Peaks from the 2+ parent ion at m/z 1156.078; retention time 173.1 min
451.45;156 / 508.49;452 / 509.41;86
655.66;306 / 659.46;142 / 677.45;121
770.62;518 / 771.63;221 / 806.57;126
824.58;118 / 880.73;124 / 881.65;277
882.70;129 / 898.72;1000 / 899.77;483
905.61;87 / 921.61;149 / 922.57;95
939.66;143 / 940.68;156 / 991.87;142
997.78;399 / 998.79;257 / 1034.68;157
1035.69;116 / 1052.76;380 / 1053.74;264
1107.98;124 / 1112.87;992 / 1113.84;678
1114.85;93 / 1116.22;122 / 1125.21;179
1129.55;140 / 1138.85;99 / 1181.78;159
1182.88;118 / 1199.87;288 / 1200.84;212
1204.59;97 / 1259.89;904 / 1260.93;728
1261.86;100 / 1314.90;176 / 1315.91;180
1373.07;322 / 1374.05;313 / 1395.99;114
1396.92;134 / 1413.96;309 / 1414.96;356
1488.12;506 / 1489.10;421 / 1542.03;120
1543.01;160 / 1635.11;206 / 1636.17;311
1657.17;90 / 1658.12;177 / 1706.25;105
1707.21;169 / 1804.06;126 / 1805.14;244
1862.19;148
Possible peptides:
1) SELFEAFDLFDVQDFGK[+304.2071] - 0.99
Backbone bonds with an ion: 13 of 16 | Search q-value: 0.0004 | From protein: Proto-oncogene vav (VAV1, P15498) | Precursor neutral mass: 2310.141 Da | Stretches of unproven order: S1-L3, F4-E5
Interpreted peaks:
- y5, 898.72
- y7, 1112.87
- y8, 1259.89
- y8 M+1, 1260.93
- y7 M+1, 1113.84
- y4, 770.62
- y10, 1488.12
- y5 M+1, 899.77
- y2, 508.49
- y10 M+1, 1489.10
- y6, 997.78
- b9, 1052.76
- y9, 1373.07
- y9 M+1, 1374.05
- b12, 1413.96
- y3, 655.66
- b10, 1199.87
- y5-NH3, 881.65
- b9 M+1, 1053.74
- y6 M+1, 998.79
- y4 M+1, 771.63
- b10 M+1, 1200.84
- y11, 1635.11
- b11 M+1, 1315.91
- b11, 1314.90
- b10-H2O, 1181.78
- b9-H2O, 1034.68
- y1, 451.45
- b8-H2O, 921.61
- b8, 939.66
- b6-H2O, 659.46
- y14++, 991.87
- y5-NH3 M+1, 882.70
- b7-H2O, 806.57
- b15, 1804.06
- y5-H2O, 880.73
- b6, 677.45
- b13, 1542.03
- b7, 824.58
- b10-H2O M+1, 1182.88
- b9-H2O M+1, 1035.69
- b12-H2O, 1395.99
- y12, 1706.25
- b8-H2O M+1, 922.57
- b14, 1657.17
- y2 M+1, 509.41

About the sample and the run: Species of origin: Homo sapiens. Sample conditions: strain: Ramos; material: cells. Cleavage enzyme: trypsin. Fragmentation by CID. Fragment m/z values are accurate only to about 0.5.